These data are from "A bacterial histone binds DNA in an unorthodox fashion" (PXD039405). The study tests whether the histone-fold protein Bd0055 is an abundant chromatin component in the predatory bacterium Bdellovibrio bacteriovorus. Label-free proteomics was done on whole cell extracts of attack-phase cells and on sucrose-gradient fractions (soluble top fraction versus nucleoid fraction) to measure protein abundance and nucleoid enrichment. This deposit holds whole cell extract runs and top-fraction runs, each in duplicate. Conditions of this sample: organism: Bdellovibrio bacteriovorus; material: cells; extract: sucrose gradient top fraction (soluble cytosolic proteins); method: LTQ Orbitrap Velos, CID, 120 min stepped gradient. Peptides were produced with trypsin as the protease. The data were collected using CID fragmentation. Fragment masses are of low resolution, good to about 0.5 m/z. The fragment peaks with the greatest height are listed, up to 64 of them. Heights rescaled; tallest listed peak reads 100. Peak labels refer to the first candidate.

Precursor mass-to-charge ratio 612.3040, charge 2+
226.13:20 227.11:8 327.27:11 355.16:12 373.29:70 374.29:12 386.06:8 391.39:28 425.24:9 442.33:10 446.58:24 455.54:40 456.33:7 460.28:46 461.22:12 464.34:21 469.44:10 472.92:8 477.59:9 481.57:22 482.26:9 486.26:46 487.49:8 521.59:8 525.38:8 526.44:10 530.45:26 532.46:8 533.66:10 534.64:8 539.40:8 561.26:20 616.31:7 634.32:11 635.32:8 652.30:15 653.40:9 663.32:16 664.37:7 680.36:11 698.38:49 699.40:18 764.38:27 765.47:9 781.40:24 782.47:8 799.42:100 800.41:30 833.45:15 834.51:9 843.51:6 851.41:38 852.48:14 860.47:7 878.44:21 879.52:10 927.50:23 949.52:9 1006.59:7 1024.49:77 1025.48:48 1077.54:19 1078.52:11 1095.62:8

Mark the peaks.
373.29 → y3
460.28 → y4
561.26 → y5
698.38 → y6
799.42 → y7
927.50 → y8
464.34 → y8^2+
1024.49 → y9
1095.62 → y10
425.24 → b5
526.44 → b6
663.32 → b7
764.38 → b8
851.41 → b9
1077.54 → b11
680.36 → y6-18
781.40 → y7-18
1006.59 → y9-18
833.45 → b9-18
374.29 → y3 13C
461.22 → y4 13C
664.37 → b7 13C
699.40 → y6 13C
765.47 → b8 13C
800.41 → y7 13C
834.51 → b9-18 13C
852.48 → b9 13C
1025.48 → y9 13C

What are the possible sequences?
#1 GAAPQTHTSPEK - very high

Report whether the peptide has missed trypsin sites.
Missed sites: 0.

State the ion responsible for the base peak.
m/z: 799.42 | Ion: y7 | Description: the last 7 residues (THTSPEK), charge 1+

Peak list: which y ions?
y3, y4, y5, y6, y7, y8, y9 and y10.